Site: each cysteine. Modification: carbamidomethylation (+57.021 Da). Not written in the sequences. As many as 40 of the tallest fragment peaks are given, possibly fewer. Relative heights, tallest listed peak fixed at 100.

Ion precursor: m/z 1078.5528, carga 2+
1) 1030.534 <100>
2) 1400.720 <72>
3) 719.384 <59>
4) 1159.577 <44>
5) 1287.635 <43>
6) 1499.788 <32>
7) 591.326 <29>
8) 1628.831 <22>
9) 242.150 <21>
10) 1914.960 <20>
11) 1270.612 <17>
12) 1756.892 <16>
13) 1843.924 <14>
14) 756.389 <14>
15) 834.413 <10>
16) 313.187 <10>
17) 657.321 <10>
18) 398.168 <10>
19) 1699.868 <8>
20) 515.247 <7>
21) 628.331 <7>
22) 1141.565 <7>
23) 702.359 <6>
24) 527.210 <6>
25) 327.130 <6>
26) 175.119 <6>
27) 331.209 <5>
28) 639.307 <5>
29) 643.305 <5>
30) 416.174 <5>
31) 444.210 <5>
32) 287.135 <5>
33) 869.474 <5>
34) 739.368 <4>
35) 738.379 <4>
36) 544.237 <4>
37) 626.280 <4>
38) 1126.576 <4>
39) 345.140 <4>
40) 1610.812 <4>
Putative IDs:
1) IQASGAEVLQEPVDQPYGVR, 99%
Mods: none
Precursor error: +0.0 ppm
Matched intensity: 91%
Bonds covered: 15 of 19
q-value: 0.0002
Organism: Streptomyces rimosus
Measured neutral mass: 2155.091 Da
Marked peaks:
y1+: 175.119
b2+: 242.150
QAS internal: 287.135
b3+: 313.187
y3+: 331.209
SGAE internal: 345.140
y5+: 591.326
b7-H2O+: 639.307
b7+: 657.321
y6-NH3+: 702.359
y6+: 719.384
b8-H2O+: 738.379
b8-NH3+: 739.368
b8+: 756.389
y7+: 834.413
b9+: 869.474
y9+: 1030.534
b11+: 1126.576
y10-H2O+: 1141.565
y10+: 1159.577
y11-NH3+: 1270.612
y11+: 1287.635
y12+: 1400.720
y13+: 1499.788
y14-H2O+: 1610.812
y14+: 1628.831
y15+: 1699.868
y16+: 1756.892
y17+: 1843.924
y18+: 1914.960

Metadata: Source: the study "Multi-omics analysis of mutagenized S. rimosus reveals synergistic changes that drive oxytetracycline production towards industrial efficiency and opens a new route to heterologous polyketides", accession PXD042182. The sample was taken from Streptomyces rimosus subsp. rimosus. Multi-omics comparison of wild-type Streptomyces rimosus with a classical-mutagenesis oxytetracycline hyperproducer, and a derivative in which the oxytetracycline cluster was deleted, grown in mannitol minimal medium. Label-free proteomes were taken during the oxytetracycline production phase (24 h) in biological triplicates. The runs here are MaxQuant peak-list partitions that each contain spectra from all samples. Conditions of this sample: material: cells. Cleavage enzyme: trypsin. Instrument for these spectra: Q Exactive HF. Fragment m/z values are singly charged equivalents where a charge could be assigned, and as recorded otherwise.